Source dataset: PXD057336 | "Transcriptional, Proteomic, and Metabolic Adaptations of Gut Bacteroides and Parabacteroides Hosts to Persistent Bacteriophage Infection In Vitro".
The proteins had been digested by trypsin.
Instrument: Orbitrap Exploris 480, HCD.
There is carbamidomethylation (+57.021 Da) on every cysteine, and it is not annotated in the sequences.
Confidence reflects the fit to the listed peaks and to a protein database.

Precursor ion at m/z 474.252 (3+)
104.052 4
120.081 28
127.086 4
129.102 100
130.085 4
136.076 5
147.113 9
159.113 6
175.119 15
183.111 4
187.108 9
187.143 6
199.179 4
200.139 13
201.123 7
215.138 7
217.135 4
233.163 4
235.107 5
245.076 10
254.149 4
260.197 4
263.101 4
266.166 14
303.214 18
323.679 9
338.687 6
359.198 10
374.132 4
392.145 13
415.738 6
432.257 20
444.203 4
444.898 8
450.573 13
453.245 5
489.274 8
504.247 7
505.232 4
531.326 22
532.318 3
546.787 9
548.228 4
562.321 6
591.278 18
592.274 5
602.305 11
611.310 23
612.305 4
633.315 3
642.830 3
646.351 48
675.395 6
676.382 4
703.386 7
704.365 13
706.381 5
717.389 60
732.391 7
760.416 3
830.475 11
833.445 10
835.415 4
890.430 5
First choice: AKEDFLADVEKR
Assignment confidence: 99%
PTMs: none
Elemental formula: C62H101N17O21
Calculated monoisotopic mass: 1419.7358 Da
Share of listed intensity explained: 59%
Cleavages seen: 11 of 11
Measured neutral mass: 1419.734 Da
Identified fragments: 120.081: imm F, 175.119: y(1), 183.111: b(2)-NH3, 200.139: b(2), 235.107: internal-DF-CO, 245.076: internal-ED, 263.101: internal-DF, 266.166: y(4)^2+, 303.214: y(2), 323.679: y(5)^2+, 359.198: y(6)^2+, 374.132: internal-EDF-H2O, 392.145: internal-EDF, 415.738: y(7)^2+, 432.257: y(3), 450.573: y(11)^3+, 489.274: y(8)^2+, 505.232: internal-EDFL, 531.326: y(4), 546.787: y(9)^2+, 591.278: b(5), 602.305: y(10)-H2O^2+, 611.310: y(10)^2+, 646.351: y(5), 704.365: b(6), 717.389: y(6), 830.475: y(7), 890.430: b(8)